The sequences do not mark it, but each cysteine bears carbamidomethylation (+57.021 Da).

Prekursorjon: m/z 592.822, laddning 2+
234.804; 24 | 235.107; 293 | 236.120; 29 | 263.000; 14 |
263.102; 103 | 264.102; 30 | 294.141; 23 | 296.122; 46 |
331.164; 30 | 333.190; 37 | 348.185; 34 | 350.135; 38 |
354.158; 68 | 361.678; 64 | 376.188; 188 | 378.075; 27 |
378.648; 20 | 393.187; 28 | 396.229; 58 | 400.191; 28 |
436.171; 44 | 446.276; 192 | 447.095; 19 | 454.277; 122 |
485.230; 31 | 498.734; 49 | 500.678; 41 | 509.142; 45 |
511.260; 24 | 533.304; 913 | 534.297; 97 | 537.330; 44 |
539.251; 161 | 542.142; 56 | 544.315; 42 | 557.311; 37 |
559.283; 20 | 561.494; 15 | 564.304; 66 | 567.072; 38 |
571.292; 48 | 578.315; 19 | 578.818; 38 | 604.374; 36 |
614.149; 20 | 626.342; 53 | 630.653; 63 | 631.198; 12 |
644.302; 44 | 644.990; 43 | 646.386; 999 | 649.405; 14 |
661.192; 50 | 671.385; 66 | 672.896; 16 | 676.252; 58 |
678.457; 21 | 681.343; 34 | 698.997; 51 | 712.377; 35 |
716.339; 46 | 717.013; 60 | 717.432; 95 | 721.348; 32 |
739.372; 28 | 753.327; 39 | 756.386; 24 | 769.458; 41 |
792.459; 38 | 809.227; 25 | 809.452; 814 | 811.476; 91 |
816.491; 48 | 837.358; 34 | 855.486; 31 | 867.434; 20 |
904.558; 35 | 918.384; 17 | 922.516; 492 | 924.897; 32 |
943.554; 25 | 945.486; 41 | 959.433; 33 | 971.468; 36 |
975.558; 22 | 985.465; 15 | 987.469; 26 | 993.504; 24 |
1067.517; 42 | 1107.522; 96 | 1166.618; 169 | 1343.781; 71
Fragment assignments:
  235.107 a2
  263.102 b2
  333.190 y3
  348.185 a3
  376.188 b3
  396.229 y7-H2O^2
  446.276 y4
  511.260 a4
  533.304 y5
  539.251 b4
  646.386 y6
  721.348 b6-H2O
  739.372 b6
  809.452 y7
ID: DFLYLSLTGR
Confidence: very strong
Other contenders: none in contention
Theoretical neutral mass: 1183.6237 Da
Bond coverage: 6 of 9
Protein: TonB-linked outer membrane protein, SusC/RagA family (SAMN05444388_12128, A0A1M5VZ16)
Location: 606-615
Taxon: Flavobacterium johnsoniae
Precursor neutral mass: 1183.629 Da
Order taken from the database: D1-F2, T8-R10

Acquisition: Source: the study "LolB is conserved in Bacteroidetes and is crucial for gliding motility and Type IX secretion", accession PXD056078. The sample material stems from Flavobacterium johnsoniae. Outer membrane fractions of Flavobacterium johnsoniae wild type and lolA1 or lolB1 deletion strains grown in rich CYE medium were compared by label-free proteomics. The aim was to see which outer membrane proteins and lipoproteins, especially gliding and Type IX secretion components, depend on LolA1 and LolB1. Membranes pelleted by ultracentrifugation, inner membrane solubilized with N-lauroylsarcosine; FASP trypsin digestion; nanoElute2 60 min gradient, C18 25 cm column; timsTOF Pro PASEF; PEAKS label-free quantification. Peptides were produced with trypsin as the protease. Spectrometer: timsTOF Pro.